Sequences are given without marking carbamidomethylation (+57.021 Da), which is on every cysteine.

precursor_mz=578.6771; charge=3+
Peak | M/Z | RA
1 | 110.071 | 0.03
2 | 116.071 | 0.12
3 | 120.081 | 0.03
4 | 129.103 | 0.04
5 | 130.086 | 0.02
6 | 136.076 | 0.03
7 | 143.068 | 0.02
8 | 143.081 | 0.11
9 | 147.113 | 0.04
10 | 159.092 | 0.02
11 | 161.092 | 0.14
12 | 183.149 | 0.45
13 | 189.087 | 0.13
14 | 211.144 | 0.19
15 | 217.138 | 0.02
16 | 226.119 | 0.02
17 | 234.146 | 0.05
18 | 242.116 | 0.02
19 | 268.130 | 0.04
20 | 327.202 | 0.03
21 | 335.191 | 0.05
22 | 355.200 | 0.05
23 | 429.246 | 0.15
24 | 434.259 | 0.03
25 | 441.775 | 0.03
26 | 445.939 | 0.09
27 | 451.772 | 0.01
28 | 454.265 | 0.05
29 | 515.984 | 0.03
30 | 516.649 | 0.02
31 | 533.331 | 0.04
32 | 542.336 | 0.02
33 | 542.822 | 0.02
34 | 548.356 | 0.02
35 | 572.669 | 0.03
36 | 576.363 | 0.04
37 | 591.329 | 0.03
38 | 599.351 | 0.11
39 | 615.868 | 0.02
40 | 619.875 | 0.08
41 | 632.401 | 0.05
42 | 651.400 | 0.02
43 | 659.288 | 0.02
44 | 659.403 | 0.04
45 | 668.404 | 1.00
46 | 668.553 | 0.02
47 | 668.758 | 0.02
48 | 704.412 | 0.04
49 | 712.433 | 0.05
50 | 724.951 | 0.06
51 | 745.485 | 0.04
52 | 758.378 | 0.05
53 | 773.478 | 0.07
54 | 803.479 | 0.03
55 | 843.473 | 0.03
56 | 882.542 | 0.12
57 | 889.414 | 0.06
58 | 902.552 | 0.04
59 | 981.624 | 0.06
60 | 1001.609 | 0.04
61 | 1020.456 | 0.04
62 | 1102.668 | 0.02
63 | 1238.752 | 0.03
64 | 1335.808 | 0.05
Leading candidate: STPLPSGLVHLVVVTSK
Conf.: secure
PTMs: none
Formula: C79H136N20O23
Bond coverage: 14 of 16
Source protein: Uncharacterized protein KIAA2013 (Kiaa2013, Q91X21)
Protein positions: 251-267
Protein's organism: Mus musculus
Observed mass: 1733.009 Da
Peak annotations:
147.113  y1
234.146  y2
335.191  y3
434.259  y4
533.331  y5
632.401  y6
745.485  y7
882.542  y8
441.775  y8++
981.624  y9
576.363  y11++
1238.752  y12
619.875  y12++
1335.808  y13
668.404  y13++
724.951  y14++
773.478  y15++
515.984  y15+++
189.087  b2
129.103  y1-H2O
130.086  y1-NH3
159.092  y3-H2O++
659.403  y13-H2O++
268.130  b3-H2O
161.092  a2
572.669  prec-H2O+++
183.149  int. PL-CO
211.144  int. PL
242.116  int. PSG
355.200  int. LPSG
454.265  int. PSGLV
591.329  int. PSGLVH
110.071  imm H

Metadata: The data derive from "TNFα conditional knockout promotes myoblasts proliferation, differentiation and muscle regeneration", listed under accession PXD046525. Sample: Mus musculus. Conditions of this sample: material: primary myoblasts; genotype: floxed control (Tnf flox); time: 2 days differentiation; extract: nuclear protein fraction. enzyme=trypsin. Fragmentation: HCD; instrument: Orbitrap Exploris 480.